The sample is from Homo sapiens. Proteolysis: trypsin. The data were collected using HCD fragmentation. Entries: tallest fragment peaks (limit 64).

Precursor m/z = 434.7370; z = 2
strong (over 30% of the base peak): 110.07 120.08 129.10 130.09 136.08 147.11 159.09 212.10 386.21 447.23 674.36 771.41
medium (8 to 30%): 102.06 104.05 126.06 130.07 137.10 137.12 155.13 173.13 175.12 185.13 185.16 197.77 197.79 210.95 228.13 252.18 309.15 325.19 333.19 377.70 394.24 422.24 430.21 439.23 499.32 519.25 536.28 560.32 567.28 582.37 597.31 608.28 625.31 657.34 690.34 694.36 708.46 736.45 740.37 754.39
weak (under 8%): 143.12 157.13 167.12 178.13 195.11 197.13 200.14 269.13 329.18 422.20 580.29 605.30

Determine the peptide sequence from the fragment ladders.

Neutral precursor mass: 867.459 Da, from m/z 434.7370 at charge 2+.

y series, C-terminal residue first, counted from water plus a proton (19.018):
y1 147.11: +128.09 = K
y2 333.19: +186.08 = W
y3 447.23: +114.04 = N
y4 560.32: +113.09 = L/I
y5 674.36: +114.04 = N
y6 771.41: +97.05 = P
From: last y ion; to: whole peptide (MH+); difference: 97.06 = P

Start at 1.007 (a proton) and follow the b series from the N-terminus:
b2 195.11: +194.10 = a gap consistent with P + P
b3 309.15: +114.04 = N
b4 422.24: +113.09 = L/I
b5 536.28: +114.04 = N
Delta (MH+ - H2O - last b): 314.18 = possibly K + W (order not shown)

Record: peptide PPNINWK, matched; mass 867.460 Da, calculated. Caveat: nothing in these steps tells L from I.

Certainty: confident, 99%
Fragment assignments: {"y1-H2O+": 129.10, "y1-NH3+": 130.09, "y1+": 147.11, "Imm-W": 159.09, "a2+": 167.12, "b2+": 195.11, "int(NI-CO)": 200.14, "int(PN)": 212.10, "int(NI)": 228.13, "b3+": 309.15, "int(PNI)": 325.19, "y2+": 333.19, "y6-NH3++": 377.70, "y6++": 386.21, "a4+": 394.24, "b4+": 422.24, "y3-NH3+": 430.21, "int(PNIN)": 439.23, "y3+": 447.23, "b5-NH3+": 519.25, "b5+": 536.28, "y4+": 560.32, "int(PNINW)": 625.31, "y5-NH3+": 657.34, "y5+": 674.36, "y6-NH3+": 754.39, "y6+": 771.41}